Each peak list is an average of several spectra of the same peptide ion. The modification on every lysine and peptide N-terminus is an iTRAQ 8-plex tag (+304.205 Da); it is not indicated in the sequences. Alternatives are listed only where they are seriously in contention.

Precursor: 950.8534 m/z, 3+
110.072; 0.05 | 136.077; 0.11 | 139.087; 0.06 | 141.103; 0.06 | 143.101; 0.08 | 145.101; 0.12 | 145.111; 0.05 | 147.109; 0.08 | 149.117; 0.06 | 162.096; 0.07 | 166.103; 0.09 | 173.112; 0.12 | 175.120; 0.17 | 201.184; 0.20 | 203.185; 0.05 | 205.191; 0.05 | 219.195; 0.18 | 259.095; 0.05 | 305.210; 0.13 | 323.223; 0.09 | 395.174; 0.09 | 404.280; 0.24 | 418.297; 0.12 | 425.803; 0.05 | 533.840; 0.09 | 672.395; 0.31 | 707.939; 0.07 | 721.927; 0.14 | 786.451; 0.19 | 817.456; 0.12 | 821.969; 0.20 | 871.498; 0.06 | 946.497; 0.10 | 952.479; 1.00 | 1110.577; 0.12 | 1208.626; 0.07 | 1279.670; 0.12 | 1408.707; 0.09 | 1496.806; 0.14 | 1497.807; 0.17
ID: LKSEYNVEAVYESVNVATAR
Probability: 0.99
Molecular formula: C112[13C]14H204N32[15N]2O40
Backbone bonds with an ion: 11 of 19
Protein's organism: Escherichia coli
Peak labels: 175.120 y1, 817.456 y8, 946.497 y9, 1208.626 y11, 1279.670 y12, 1408.707 y13, 418.297 b1, 425.803 b2++, 533.840 b4++, 672.395 b6++, 721.927 b7++, 786.451 b8++, 821.969 b9++, 871.498 b10++, 136.077 immonium Y, 305.210 intact tag

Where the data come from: The sample was obtained from Escherichia coli. Fragmentation used: HCD.